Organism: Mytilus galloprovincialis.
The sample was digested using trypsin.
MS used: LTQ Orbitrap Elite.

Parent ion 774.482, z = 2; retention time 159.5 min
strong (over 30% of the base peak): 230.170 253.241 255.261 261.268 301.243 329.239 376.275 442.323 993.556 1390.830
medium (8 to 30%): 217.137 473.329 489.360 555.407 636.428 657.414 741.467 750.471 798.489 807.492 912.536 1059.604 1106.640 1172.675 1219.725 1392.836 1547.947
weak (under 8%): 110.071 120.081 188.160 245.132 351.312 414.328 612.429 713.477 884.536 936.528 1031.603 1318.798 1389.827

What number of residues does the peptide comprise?
10 amino acid residues.

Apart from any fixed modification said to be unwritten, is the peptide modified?
Yes, specifically a TMT 6/10/11-plex tag on the N-terminus and a TMT 6/10/11-plex tag on K10.

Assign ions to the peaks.
376.275 y1+ | 489.360 y2+ | 636.428 y3+ | 750.471 y4+ | 807.492 y5+ | 936.528 y6+ | 993.556 y7+ | 1106.640 y8+ | 1219.725 y9+ | 329.239 b1+ | 442.323 b2+ | 555.407 b3+ | 612.429 b4+ | 741.467 b5+ | 798.489 b6+ | 912.536 b7+ | 1059.604 b8+ | 301.243 a1+ | 414.328 a2+ | 713.477 a5+ | 884.536 a7+ | 1031.603 a8+ | 1547.947 precursor+ | 120.081 imm(F) | 230.170 tag ion

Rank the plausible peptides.
[TMT6plex]-VLLGEGNFLK[TMT6plex]
Probability: 0.99
Alternatives: none found

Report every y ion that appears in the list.
y1, y2, y3, y4, y5, y6, y7, y8 and y9.

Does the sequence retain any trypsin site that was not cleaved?
No.